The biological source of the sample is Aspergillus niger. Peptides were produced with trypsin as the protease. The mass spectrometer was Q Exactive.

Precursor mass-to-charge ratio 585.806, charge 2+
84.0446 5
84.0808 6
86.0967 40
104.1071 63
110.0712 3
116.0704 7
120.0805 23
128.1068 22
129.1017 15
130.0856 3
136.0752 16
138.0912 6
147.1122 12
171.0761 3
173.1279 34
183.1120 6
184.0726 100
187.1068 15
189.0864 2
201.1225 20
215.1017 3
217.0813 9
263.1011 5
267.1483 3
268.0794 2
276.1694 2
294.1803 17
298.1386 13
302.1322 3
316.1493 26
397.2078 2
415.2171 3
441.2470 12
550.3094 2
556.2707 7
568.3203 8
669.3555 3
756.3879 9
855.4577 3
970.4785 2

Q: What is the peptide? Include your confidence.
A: VTDVSLDFFK (confident, 99%)

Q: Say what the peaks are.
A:
  84.0808 immonium K-NH3
  86.0967 immonium L/I
  120.0805 immonium F
  129.1017 y1-H2O
  130.0856 y1-NH3
  147.1122 y1
  173.1279 a2
  183.1120 b2-H2O
  187.1068 internal VS
  189.0864 internal TD-CO
  201.1225 b2
  215.1017 internal DV
  217.0813 internal TD
  263.1011 internal DF
  276.1694 y2-H2O
  294.1803 y2
  298.1386 b3-H2O
  302.1322 internal DVS
  316.1493 b3
  397.2078 b4-H2O
  415.2171 b4
  441.2470 y3
  556.2707 y4
  669.3555 y5
  756.3879 y6
  855.4577 y7
  970.4785 y8